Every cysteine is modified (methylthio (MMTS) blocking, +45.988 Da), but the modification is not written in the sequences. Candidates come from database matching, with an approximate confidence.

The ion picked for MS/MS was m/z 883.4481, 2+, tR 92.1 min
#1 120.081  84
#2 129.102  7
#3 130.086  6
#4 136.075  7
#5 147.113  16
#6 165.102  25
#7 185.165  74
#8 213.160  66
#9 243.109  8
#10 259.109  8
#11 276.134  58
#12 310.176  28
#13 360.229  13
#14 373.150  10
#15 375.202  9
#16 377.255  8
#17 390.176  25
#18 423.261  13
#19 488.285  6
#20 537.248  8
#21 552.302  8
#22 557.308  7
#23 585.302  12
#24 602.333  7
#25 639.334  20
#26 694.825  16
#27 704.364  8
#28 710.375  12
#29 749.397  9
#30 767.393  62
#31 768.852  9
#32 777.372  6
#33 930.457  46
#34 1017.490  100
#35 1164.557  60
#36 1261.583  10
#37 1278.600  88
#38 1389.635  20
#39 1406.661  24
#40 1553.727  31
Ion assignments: y1 at 147.113 | y2 at 310.176 | y3 at 423.261 | y4 at 552.302 | y5 at 639.334 | y6 at 710.375 | y7 at 767.393 | y8 at 930.457 | y9 at 1017.490 | y10 at 1164.557 | y11 at 1278.600 | y12 at 1406.661 | y13 at 1553.727 | y13(2+) at 777.372 | b2 at 213.160 | b3 at 360.229 | b4 at 488.285 | b5 at 602.333 | b6 at 749.397 | y1-H2O at 129.102 | y1-NH3 at 130.086 | y11-NH3 at 1261.583 | y12-NH3 at 1389.635 | y12-H2O(2+) at 694.825 | y13-NH3(2+) at 768.852 | b5-NH3 at 585.302 | a2 at 185.165 | int QN at 243.109 | int FQ at 276.134 | int VFQ at 375.202 | int FQN at 390.176 | int FQNF at 537.248 | imm(F) at 120.081 | imm(Y) at 136.075
Top hit: LVFQNFSYGASEIYK (prob. 99%)
PTMs: none | Molecular formula: C84H120N18O24 | Error: +5.3 ppm | Matched intensity: 94% | Species: Rattus norvegicus | Observed mass: 1764.882 Da

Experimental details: The sample was taken from Rattus norvegicus. Experimental condition: strain: BXH6 recombinant inbred; material: liver; genotype: Tuft1 nonsense mutant. Enzyme: trypsin. Fragmentation by HCD; spectra measured on Orbitrap Exploris 480.